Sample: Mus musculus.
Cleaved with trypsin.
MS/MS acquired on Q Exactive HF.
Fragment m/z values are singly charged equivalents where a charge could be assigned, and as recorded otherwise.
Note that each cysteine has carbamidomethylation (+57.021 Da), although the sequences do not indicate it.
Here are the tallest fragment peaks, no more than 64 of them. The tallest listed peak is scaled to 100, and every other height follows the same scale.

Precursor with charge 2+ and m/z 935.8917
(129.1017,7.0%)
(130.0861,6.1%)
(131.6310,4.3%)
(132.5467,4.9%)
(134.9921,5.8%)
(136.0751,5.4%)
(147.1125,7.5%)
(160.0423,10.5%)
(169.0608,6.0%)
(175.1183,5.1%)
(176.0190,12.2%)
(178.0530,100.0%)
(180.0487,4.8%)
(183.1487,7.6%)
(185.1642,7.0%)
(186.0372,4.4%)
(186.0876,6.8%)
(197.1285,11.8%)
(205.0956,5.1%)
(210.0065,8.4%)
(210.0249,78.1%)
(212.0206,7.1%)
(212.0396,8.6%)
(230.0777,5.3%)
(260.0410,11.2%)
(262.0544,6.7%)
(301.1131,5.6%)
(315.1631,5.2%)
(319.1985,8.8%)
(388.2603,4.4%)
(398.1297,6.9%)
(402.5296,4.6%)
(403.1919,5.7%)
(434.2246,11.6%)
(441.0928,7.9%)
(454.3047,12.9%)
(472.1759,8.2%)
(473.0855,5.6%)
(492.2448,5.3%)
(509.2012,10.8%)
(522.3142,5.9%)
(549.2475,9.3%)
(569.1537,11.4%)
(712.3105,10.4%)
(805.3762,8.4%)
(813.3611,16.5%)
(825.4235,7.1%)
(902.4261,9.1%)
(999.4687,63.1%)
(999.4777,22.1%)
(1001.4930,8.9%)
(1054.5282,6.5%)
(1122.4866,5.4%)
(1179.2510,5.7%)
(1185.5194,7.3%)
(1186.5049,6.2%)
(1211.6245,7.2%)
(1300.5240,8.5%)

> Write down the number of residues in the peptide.
It has 17 residues.

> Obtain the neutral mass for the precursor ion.
Result 1869.769 Da; calc: (m/z − 1.00728) × 2.

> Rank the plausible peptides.
ANDNGVDGEWTYDDATK
Probability correct: 99%

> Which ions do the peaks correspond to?
147.11 [y1], 319.20 [y3], 434.22 [y4], 549.25 [y5], 712.31 [y6], 813.36 [y7], 1185.52 [y10], 1300.52 [y11], 186.09 [b2], 301.11 [b3], 472.18 [b5], 129.10 [y1-H2O], 130.09 [y1-NH3], 169.06 [b2-NH3], 398.13 [b4-NH3], 136.08 [imm(Y)]

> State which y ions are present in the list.
y1, y3, y4, y5, y6, y7, y10 and y11.